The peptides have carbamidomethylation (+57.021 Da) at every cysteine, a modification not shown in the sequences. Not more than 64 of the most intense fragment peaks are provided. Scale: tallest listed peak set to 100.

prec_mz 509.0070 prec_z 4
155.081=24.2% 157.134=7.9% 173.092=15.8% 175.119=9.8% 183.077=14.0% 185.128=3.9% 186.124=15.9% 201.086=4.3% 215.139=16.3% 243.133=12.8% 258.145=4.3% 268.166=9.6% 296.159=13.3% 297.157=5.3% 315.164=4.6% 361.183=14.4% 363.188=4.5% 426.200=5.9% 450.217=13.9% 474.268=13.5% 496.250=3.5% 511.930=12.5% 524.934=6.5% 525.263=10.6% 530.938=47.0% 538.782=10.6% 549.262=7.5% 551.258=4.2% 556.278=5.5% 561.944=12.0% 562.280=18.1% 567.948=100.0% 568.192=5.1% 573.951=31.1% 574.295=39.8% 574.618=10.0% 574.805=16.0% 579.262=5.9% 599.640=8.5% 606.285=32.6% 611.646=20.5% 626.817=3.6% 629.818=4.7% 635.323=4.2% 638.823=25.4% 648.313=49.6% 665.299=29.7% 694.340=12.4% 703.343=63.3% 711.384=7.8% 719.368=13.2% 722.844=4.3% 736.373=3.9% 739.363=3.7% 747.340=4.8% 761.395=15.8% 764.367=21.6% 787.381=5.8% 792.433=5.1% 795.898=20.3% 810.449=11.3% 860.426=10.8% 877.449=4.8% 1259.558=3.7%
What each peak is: y12^2+ = 703.343; y14^3+ = 530.938; y15^3+ = 573.951; y11^2+ = 638.823; y16^3+ = 611.646; y14^2+ = 795.898; internal-LE-CO = 215.139; internal-GK = 186.124; a2 = 173.092; b2-H2O = 183.077; y4 = 450.217; b3-H2O = 296.159; b13-NH3^2+ = 719.368; internal-LE = 243.133; y13^3+ = 511.930; y12-H2O^2+ = 694.340; y15^2+ = 860.426; y9^2+ = 538.782; internal-AL-CO = 157.134; y5 = 579.262; internal-EGK-H2O = 297.157; y11-H2O^2+ = 629.818; internal-EGK = 315.164; y3 = 363.188; y2-H2O = 258.145; b2 = 201.086; y17^3+ = 635.323; internal-AL = 185.128; b7-H2O = 739.363
Call: EALEGKEEALREVESSEK, 99%
Mods: none | Elemental formula: C84H141N23O35 | Theoretical neutral mass: 2031.9960 Da | Intensity explained: 44% | Backbone bonds with an ion: 11 of 17 | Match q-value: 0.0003 | Protein: 5-methyltetrahydropteroyltriglutamate--homocysteine methyltransferase (metE, O67606) | Position in protein: 366-383 | Organism: Aquifex aeolicus | Order not fixed by the main ion series: E8-A9, L10-V13, S16-K18

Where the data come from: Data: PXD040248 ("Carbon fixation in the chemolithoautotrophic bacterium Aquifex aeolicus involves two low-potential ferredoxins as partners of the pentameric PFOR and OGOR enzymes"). Taxon: Aquifex aeolicus. Experimental condition: strain: VF5; material: cells; medium: SME mineral medium with H2/CO2 and thiosulfate; time: late exponential phase; extract: soluble fraction. Proteins were digested with trypsin. Run on Q Exactive, fragmented with HCD.